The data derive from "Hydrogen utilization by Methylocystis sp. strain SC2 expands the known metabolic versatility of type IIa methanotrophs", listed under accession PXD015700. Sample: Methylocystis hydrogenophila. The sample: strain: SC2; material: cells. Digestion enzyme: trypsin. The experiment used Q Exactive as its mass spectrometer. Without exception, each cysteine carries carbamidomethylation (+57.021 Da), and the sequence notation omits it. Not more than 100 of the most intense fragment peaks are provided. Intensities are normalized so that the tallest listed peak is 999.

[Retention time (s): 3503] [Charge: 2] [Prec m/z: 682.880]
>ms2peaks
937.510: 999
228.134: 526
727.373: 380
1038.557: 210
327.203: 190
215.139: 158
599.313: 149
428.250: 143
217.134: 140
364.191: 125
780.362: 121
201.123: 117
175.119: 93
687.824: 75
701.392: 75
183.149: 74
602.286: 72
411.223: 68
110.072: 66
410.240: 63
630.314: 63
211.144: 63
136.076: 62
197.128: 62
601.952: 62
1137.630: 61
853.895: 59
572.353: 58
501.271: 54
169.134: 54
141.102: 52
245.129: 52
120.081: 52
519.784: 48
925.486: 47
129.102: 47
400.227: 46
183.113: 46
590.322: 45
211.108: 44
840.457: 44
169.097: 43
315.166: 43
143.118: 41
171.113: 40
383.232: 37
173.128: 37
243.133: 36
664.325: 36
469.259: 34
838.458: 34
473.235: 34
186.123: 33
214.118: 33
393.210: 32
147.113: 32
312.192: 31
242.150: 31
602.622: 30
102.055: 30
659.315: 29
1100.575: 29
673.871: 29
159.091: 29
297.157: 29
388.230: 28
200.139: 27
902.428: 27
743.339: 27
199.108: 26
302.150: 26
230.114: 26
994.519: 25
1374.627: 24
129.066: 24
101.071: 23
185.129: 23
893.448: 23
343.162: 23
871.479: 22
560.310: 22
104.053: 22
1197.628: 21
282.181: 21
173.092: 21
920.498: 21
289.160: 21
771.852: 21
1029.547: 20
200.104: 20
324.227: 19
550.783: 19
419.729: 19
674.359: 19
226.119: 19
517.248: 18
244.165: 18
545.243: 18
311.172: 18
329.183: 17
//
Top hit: LNVTPLPETPGAR - confident, 99%
PTMs: none; Elemental formula: C60H101N17O19; Bond coverage: 7 of 12; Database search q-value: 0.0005; Measured neutral mass: 1363.745 Da
Fragment matches:
internal GA-CO	101.071
immonium E	102.055
internal GA	129.066
internal TP-CO	171.113
internal VT-CO	173.128
y1	175.119
internal VT-H2O	183.113
internal PL-CO	183.149
internal NV-CO	186.123
internal TP	199.108
a2	200.139
internal VT	201.123
b2-NH3	211.108
internal PL	211.144
internal NV	214.118
internal PGA	226.119
b2	228.134
internal NVT-H2O	297.157
internal TPL	312.192
internal NVT	315.166
b3	327.203
y7^2	364.191
y4	400.227
b4-H2O	410.240
b4-NH3	411.223
b4	428.250
y9^2	469.259
y10^2	519.784
y11-H2O^2	560.310
p-H2O^2	673.871
y7	727.373
y8	840.457
y9	937.510
y10	1038.557
y11	1137.630